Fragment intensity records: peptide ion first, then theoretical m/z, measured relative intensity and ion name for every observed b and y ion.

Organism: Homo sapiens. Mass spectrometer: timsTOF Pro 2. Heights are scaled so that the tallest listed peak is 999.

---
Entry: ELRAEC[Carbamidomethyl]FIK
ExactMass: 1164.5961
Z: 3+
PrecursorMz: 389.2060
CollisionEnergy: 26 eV
masses: [260.197, 300.161, 399.235, 407.265, 462.242, 518.784, 567.296, 599.315, 696.339, 759.345, 767.376]
heights: [116, 999, 546, 523, 314, 267, 801, 314, 302, 848, 267]
label: ["y2", "b5++", "b3", "y3", "y7++", "y8++", "y4", "b5", "y5", "b6", "y6"]

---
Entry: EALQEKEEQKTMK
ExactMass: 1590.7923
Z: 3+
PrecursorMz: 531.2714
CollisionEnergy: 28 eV
masses: [278.153, 379.201, 447.223, 479.230, 507.296, 511.271, 543.259, 571.272, 575.792, 607.307, 635.354, 639.822, 657.830, 696.364, 723.351, 731.882, 764.397, 893.440, 957.452, 1021.535]
heights: [389, 569, 694, 472, 278, 999, 541, 763, 833, 583, 721, 985, 736, 375, 402, 749, 153, 958, 166, 319]
label: ["y2", "y3", "y7++", "b8++", "y4", "y8++", "b9++", "b5", "y9++", "b10++", "y5", "y10++", "b11++", "y11++", "b12++", "y12++", "y6", "y7", "b8", "y8"]

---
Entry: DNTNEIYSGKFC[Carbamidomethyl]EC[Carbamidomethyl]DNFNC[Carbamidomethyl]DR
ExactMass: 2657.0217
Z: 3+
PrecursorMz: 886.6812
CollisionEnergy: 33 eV
masses: [230.077, 290.146, 331.125, 445.168, 450.177, 470.683, 550.698, 564.219, 574.210, 615.219, 635.291, 687.294, 695.234, 711.288, 768.769, 779.828, 825.331, 832.816, 850.358, 861.327, 904.843, 937.390, 940.358, 974.378, 986.375, 994.411, 1042.917, 1047.912, 1100.388, 1104.933, 1107.438, 1164.459, 1214.983, 1229.431, 1269.575, 1389.462, 1536.530]
heights: [233, 233, 700, 304, 554, 217, 114, 310, 999, 239, 179, 418, 114, 233, 451, 65, 261, 147, 65, 331, 624, 233, 190, 60, 592, 244, 76, 299, 228, 201, 505, 337, 54, 206, 125, 125, 54]
label: ["b2", "y2", "b3", "b4", "y3", "y7++", "y8++", "y4", "b5", "y9++", "b11++", "b6", "y10++", "y5", "y11++", "b13++", "y6", "y12++", "b7", "y13++", "y14++", "b8", "y7", "b16++", "y15++", "b9", "y16++", "b17++", "y8", "b18++", "y17++", "y18++", "y19++", "y9", "b11", "y10", "y11"]

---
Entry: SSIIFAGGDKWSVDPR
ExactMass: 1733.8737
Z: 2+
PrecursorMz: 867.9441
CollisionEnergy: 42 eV
masses: [272.172, 288.155, 387.199, 401.239, 548.308, 573.299, 619.345, 759.378, 848.415, 887.473, 976.510, 1002.500, 1116.543, 1162.589, 1187.580, 1334.649, 1348.690, 1447.733, 1463.717]
heights: [884, 96, 211, 788, 423, 471, 394, 202, 96, 605, 298, 230, 999, 259, 106, 96, 221, 96, 432]
label: ["y2", "b3", "y3", "b4", "b5", "y5", "b6", "y6", "b9", "y7", "b10", "y8", "y10", "b11", "y11", "y12", "b13", "y13", "b14"]

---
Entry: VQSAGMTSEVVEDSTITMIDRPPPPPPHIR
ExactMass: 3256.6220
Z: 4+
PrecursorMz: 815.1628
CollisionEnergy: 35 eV
masses: [504.293, 574.265, 582.343, 639.857, 675.313, 696.399, 716.420, 762.345, 812.443, 813.473, 868.985, 919.509, 1007.578, 1020.538, 1085.060, 1134.594, 1292.165]
heights: [156, 313, 746, 301, 301, 132, 132, 325, 650, 999, 686, 614, 662, 144, 530, 132, 313]
label: ["y9++", "b6", "y10++", "y11++", "b7", "y12++", "y6", "b8", "y14++", "y7", "y15++", "y16++", "y9", "y18++", "y19++", "y20++", "y23++"]

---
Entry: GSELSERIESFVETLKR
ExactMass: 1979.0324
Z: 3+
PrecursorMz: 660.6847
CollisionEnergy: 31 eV
masses: [274.103, 303.214, 323.698, 373.232, 387.187, 416.298, 446.766, 490.282, 501.249, 517.346, 544.765, 554.803, 618.299, 646.388, 689.396, 745.457, 753.917, 797.433, 839.420, 853.975, 872.447, 892.525, 918.497, 979.557, 1001.490, 1088.522, 1108.600, 1235.590]
heights: [752, 192, 302, 678, 541, 238, 889, 376, 293, 999, 293, 495, 137, 907, 302, 568, 458, 586, 651, 706, 101, 293, 92, 101, 376, 660, 110, 257]
label: ["b3", "y2", "y5++", "y6++", "b4", "y3", "y7++", "y8++", "b9++", "y4", "b10++", "y9++", "b11++", "y5", "y11++", "y6", "y12++", "y13++", "b15++", "y14++", "b8", "y7", "y15++", "y8", "b9", "b10", "y9", "b11"]

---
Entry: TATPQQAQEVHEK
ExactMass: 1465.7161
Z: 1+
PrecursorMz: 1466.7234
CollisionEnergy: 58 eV
masses: [627.310, 641.325, 968.480, 1191.575, 1193.591, 1320.618]
heights: [999, 520, 728, 874, 229, 812]
label: ["b6", "y5", "y8", "b11", "y10", "b12"]

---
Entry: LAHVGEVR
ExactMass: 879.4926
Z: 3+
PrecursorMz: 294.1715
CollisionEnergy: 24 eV
masses: [274.187, 322.187, 403.230, 460.251, 559.320]
heights: [999, 145, 652, 420, 739]
label: ["y2", "b3", "y3", "y4", "y5"]

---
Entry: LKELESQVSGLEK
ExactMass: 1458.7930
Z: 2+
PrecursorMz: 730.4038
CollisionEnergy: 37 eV
masses: [242.186, 276.155, 371.229, 389.239, 446.261, 484.313, 533.293, 613.356, 632.361, 700.388, 760.420, 828.446, 847.452, 927.515, 976.495, 1014.547, 1071.568, 1089.579, 1184.652, 1218.621, 1313.695, 1346.716]
heights: [645, 187, 905, 54, 468, 394, 591, 477, 758, 103, 423, 177, 955, 261, 472, 79, 123, 389, 271, 999, 113, 118]
label: ["b2", "y2", "b3", "y3", "y4", "b4", "y5", "b5", "y6", "b6", "y7", "b7", "y8", "b8", "y9", "b9", "b10", "y10", "b11", "y11", "b12", "y12"]

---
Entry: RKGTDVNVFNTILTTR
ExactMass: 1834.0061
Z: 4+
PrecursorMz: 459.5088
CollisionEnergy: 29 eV
masses: [276.167, 329.188, 377.214, 386.209, 435.743, 443.272, 483.274, 490.298, 509.277, 558.299, 603.382, 639.364, 657.368, 704.430, 771.411, 818.473, 870.479, 1017.548]
heights: [83, 228, 460, 124, 142, 76, 86, 999, 73, 194, 242, 194, 73, 159, 363, 242, 297, 69]
label: ["y2", "b6++", "y3", "b7++", "b8++", "b4", "y8++", "y4", "b9++", "b5", "y5", "y11++", "b6", "y6", "b7", "y7", "b8", "b9"]

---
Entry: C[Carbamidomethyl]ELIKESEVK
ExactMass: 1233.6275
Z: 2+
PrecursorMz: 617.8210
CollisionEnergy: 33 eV
masses: [290.081, 403.165, 462.256, 516.249, 591.298, 644.344, 719.393, 773.386, 832.477, 860.418, 945.562, 989.461, 1074.604]
heights: [320, 759, 653, 719, 639, 466, 999, 280, 133, 360, 986, 813, 639]
label: ["b2", "b3", "y4", "b4", "y5", "b5", "y6", "b6", "y7", "b7", "y8", "b8", "y9"]

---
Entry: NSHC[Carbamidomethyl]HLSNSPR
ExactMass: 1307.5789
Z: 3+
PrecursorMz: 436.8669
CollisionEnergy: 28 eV
masses: [339.141, 473.247, 499.172, 554.259, 560.279, 673.363, 810.422, 970.452]
heights: [370, 917, 356, 274, 848, 999, 753, 643]
label: ["b3", "y4", "b4", "y9++", "y5", "y6", "y7", "y8"]